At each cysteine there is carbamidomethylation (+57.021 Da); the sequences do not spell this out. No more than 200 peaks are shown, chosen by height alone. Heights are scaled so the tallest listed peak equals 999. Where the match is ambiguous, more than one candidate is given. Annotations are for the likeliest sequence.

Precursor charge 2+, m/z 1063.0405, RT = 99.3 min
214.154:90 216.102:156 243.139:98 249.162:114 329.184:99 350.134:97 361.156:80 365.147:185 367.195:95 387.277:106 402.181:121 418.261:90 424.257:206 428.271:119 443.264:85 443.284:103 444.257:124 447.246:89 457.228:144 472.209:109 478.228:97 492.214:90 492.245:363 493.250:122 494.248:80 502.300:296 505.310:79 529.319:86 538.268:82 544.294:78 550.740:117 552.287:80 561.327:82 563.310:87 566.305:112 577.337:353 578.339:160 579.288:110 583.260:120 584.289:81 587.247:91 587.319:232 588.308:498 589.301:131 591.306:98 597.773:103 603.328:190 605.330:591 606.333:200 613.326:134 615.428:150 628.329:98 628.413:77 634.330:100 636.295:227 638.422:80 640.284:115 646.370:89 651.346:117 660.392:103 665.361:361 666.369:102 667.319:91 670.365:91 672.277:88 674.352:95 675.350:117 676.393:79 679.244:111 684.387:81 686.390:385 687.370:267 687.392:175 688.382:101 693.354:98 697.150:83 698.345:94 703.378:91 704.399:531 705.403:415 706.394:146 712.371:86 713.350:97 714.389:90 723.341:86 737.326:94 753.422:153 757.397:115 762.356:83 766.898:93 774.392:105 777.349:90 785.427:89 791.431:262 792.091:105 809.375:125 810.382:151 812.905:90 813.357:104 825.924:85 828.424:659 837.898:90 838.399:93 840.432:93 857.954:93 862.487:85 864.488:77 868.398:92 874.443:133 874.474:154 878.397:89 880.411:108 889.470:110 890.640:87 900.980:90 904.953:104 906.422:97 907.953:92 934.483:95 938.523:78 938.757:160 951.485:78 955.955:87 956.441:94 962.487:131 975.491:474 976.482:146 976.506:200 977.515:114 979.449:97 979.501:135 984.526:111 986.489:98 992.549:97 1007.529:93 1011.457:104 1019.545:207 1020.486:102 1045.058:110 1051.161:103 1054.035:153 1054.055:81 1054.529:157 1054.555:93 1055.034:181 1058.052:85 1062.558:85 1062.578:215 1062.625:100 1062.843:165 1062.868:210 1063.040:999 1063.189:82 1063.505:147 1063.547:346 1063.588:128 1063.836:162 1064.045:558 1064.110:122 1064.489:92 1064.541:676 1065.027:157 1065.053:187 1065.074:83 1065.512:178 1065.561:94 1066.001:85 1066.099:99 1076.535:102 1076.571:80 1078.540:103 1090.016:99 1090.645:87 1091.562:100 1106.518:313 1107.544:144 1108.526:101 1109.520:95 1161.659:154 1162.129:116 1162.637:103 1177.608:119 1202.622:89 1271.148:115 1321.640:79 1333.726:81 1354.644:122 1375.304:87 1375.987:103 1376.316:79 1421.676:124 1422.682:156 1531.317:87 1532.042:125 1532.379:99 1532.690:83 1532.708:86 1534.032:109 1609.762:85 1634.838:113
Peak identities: 1063.040 is parent(2+); 1064.541 is parent(2+) 13C3; 828.424 is y6; 605.330 is b5; 1064.045 is parent(2+) 13C2; 704.399 is b6; 588.308 is b5-NH3; 975.491 is y7; 705.403 is b6 13C; 686.390 is b6-H2O; 492.245 is b4; 665.361 is y5; 577.337 is a5; 1063.547 is parent(2+) 13C; 502.300 is y4; 687.370 is b6-NH3; 791.431 is b7; 587.319 is b5-H2O; 1019.545 is b9; 606.333 is b5 13C; 1055.034 is parent-H2O(2+) 13C2; 687.392 is b6-H2O 13C; 578.339 is a5 13C; 1054.529 is parent-H2O(2+) 13C; 1422.682 is y11 13C; 1054.035 is parent-H2O(2+); 874.443 is y14(2+); 1421.676 is y11; 493.250 is b4 13C; 249.162 is a2; 387.277 is y3; 666.369 is y5 13C; 329.184 is int TNL
Possible sequences: {"LYTNLVSDLMFYYDLVR": "99%"}
Monoisotopic mass: 2124.0602 Da | Error: +3.0 ppm | Intensity explained: 37% | Backbone bonds with an ion: 11 of 16 | Precursor neutral mass: 2124.066 Da | Order not shown by the fragments: L1-T3, D8-L9, L15-R17

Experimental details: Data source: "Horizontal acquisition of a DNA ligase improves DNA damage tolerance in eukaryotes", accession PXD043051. The sample material stems from Adineta vaga. Recorded for this sample: material: whole animal soluble protein extract. Proteolytic enzyme: trypsin. The data come from timsTOF Pro.